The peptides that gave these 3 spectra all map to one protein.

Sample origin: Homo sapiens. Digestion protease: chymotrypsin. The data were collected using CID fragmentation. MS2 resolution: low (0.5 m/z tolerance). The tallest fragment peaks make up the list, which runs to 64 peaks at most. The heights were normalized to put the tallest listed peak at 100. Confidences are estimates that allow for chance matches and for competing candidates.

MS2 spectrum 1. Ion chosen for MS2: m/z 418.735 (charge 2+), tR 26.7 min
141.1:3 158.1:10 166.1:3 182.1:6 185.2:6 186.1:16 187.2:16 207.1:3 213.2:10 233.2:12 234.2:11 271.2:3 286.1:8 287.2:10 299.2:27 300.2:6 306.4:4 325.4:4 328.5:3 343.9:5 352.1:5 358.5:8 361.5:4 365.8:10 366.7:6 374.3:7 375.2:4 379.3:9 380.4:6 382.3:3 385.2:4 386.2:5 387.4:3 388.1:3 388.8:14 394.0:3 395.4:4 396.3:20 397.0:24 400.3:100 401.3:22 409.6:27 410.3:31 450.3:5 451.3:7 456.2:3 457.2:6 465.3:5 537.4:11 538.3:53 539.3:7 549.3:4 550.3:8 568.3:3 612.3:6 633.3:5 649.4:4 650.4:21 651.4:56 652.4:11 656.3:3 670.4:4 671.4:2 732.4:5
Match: NAITHLPA
Assignment confidence: 99%
Assigned peaks: y2+ = 187.2; y3+ = 300.2; y5+ = 538.3; y6+ = 651.4; b2+ = 186.1; b3+ = 299.2; b4+ = 400.3; b5+ = 537.4; b6+ = 650.4; b4-H2O+ = 382.3; a2+ = 158.1; a3+ = 271.2; prec-H2O++ = 409.6; b4+ isotope = 401.3; y5+ isotope = 539.3; y6+ isotope = 652.4

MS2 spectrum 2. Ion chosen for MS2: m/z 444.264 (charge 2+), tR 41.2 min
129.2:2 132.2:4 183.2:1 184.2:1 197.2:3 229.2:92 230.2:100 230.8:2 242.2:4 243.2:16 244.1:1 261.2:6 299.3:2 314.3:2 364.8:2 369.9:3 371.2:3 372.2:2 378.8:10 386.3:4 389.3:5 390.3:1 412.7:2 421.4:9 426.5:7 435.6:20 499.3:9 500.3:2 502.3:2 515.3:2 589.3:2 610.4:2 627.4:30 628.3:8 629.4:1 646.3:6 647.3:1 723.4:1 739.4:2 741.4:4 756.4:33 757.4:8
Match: KLGSLQEL
Assignment confidence: 99%
Assigned peaks: y1+ = 132.2; y2+ = 261.2; y3+ = 389.3; y4+ = 502.3; y6+ = 646.3; b2+ = 242.2; b4+ = 386.3; b5+ = 499.3; b6+ = 627.4; b7+ = 756.4; b7++ = 378.8; y2-H2O+ = 243.2; y3-H2O+ = 371.2; y7-H2O+ = 741.4; b6-NH3+ = 610.4; b7-NH3+ = 739.4; prec-H2O++ = 435.6; y3+ isotope = 390.3; b5+ isotope = 500.3; y6+ isotope = 647.3; b7+ isotope = 757.4

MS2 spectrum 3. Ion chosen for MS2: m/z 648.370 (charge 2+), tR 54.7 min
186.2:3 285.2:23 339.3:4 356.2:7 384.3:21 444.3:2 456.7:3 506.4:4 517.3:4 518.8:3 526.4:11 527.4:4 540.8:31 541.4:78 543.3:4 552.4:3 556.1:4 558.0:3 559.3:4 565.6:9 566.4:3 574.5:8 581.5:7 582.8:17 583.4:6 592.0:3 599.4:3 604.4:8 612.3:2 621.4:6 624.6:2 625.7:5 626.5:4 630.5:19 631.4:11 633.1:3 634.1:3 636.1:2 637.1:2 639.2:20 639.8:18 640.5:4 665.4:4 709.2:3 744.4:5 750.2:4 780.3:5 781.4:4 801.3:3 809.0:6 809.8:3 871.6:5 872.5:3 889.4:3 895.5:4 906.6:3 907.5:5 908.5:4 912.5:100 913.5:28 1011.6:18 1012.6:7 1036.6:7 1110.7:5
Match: GQVVPALNEKQL
Assignment confidence: 99%
Assigned peaks: y4+ = 517.3; y5+ = 631.4; y6+ = 744.4; y8+ = 912.5; y8++ = 456.7; y9+ = 1011.6; y10+ = 1110.7; b2+ = 186.2; b3+ = 285.2; b4+ = 384.3; b6+ = 552.4; b7+ = 665.4; b9+ = 908.5; b10+ = 1036.6; b11++ = 582.8; y8-NH3+ = 895.5; a4+ = 356.2; prec-H2O++ = 639.2; y8+ isotope = 913.5; y9+ isotope = 1012.6

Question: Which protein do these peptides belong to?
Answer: Carboxypeptidase N subunit 2 (CPN2, P22792).

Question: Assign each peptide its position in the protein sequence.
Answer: KLGSLQEL (215-222), NAITHLPA (323-330), GQVVPALNEKQL (432-443).

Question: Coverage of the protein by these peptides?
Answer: Of 545 residues, they cover 28 (5%).